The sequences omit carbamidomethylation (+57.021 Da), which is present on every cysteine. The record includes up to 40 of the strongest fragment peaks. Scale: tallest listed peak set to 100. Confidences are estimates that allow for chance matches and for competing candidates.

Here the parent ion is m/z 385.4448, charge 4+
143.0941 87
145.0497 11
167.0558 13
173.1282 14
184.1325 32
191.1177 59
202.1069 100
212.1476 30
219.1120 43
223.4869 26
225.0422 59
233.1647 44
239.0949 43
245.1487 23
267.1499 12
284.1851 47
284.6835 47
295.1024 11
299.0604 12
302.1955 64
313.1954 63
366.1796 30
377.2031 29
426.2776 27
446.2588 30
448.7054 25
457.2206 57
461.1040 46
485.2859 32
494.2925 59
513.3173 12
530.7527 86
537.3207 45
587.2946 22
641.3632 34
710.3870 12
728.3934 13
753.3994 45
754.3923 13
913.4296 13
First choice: AFFLFCSEHRPK
Probability correct: 99%
PTMs: only the fixed ones
Elemental formula: C72H103N19O17S
Mass error: +0.1 ppm
Bonds covered: 6 of 11
Protein's organism: Homo sapiens
Residues the ladder does not order: A1-F2, S7-E8, H9-K12
Interpreted peaks: 191.12: a2+; 219.11: b2+; 366.18: b3+; 377.20: y6++; 448.71: y7-NH3++; 457.22: y7++; 530.75: y8++; 537.32: y4+; 587.29: y9++; 753.40: y6+; 913.43: y7+

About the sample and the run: Taxonomy: Homo sapiens. The peptide ions were fragmented by HCD.